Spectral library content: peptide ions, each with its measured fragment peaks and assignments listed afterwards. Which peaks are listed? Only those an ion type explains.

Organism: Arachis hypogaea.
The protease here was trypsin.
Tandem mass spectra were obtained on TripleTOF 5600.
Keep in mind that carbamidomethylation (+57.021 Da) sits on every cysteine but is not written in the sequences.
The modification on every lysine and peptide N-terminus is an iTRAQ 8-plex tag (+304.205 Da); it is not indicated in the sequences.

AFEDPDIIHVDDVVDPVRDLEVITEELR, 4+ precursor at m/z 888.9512
271.174 3 y2-NH3
288.202 19 y2
330.129 6 internal VDD
376.247 23 b1
417.244 5 y3
468.255 4 internal DPVR
495.317 3 a2
523.318 8 b2
647.347 2 y5
652.358 9 b3
710.386 5 internal PVRDLE
760.429 3 y6
767.391 54 b4
836.416 4 b12++
859.494 4 y7
979.477 48 b6
988.538 3 y8
999.032 5 y17++
1092.557 15 b7
1101.625 8 y9
1205.641 11 b8
1216.648 4 y10
1342.697 7 b9
1441.765 2 b10
1550.851 2 y13-H2O
1568.871 100 y13
1782.976 2 y15
1882.029 10 y16
1984.992 6 b15
2112.103 20 y18
2211.177 24 y19
2348.219 6 y20
2461.330 4 y21
2786.454 5 y24
3552.846 14 p
Reliability: 0.99

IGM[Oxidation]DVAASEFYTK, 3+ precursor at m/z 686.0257
136.074 100 Imm-Y
320.093 14 internal GM[Oxidation]D
390.306 9 a1
418.297 52 b1
451.319 75 y1
475.325 20 b2
552.362 35 y2
622.354 15 b3
715.433 17 y3
737.376 47 b4
772.448 11 b5-CH4SO
836.445 24 b5
843.494 8 b6-CH4SO
844.471 7 y4-H2O
862.508 13 y4
907.494 8 b6
978.510 8 b7
1047.544 10 b8-H2O
1194.588 10 b9
Reliability: 0.99